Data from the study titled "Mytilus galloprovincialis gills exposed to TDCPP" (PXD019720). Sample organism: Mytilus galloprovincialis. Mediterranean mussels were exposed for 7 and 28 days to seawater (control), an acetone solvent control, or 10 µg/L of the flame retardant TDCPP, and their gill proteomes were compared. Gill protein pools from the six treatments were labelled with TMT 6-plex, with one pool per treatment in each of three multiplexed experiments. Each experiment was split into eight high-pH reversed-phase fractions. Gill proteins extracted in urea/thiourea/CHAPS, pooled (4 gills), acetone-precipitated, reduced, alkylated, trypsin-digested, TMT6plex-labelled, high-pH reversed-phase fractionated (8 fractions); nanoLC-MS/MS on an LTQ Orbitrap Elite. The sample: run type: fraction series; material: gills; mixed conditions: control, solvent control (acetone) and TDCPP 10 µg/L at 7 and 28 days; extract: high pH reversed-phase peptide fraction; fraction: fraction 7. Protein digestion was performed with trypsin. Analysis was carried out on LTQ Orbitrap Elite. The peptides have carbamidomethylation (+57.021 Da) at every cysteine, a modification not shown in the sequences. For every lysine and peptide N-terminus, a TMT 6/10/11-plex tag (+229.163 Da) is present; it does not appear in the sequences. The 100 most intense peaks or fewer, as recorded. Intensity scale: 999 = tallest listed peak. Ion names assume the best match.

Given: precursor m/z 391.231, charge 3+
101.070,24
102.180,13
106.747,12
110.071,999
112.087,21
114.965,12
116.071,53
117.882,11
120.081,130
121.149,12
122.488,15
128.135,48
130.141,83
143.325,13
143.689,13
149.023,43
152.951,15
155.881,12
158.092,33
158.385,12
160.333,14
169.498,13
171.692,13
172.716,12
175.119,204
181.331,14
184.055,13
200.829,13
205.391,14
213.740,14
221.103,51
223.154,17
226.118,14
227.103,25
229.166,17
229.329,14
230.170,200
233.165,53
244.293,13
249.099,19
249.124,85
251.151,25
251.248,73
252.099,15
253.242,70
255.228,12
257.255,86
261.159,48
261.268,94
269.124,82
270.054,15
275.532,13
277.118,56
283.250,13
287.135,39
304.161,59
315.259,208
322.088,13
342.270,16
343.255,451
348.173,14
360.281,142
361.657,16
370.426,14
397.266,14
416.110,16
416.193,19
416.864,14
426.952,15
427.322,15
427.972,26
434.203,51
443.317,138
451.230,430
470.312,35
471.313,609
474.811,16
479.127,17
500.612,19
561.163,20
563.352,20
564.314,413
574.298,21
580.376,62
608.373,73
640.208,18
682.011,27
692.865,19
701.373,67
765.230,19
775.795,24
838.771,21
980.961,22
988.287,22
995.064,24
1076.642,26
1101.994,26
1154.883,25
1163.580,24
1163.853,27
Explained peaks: {"175.12": "y1 +R", "304.16": "y2 +E", "451.23": "y3 +F", "226.12": "y3(2+)", "564.31": "y4 +L", "701.37": "y5 +H", "343.26": "b1 +L", "471.31": "b2 +Q", "608.37": "b3 +H", "158.09": "y1-17", "287.14": "y2-17", "434.20": "y3-17", "315.26": "a1", "443.32": "a2", "580.38": "a3", "223.15": "int(HL-28)", "233.17": "int(LF-28)", "249.12": "int(FE-28)", "251.15": "int(HL)", "261.16": "int(LF)", "277.12": "int(FE)", "101.07": "imm(Q)", "110.07": "imm(H)", "112.09": "imm(R-17)", "120.08": "imm(F)", "230.17": "intact tag", "128.14": "tag reporter", "130.14": "tag reporter"}
Best hit: LQHLFER
Probability correct: 99%
Elemental formula: C51[13C]4H87N14[15N]O13 | Calculated monoisotopic mass: 1170.6712 Da | Share of listed intensity explained: 72% | Bonds covered: 6 of 6 | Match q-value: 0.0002 | Taxon: Mytilus galloprovincialis | Residues the ladder does not order: none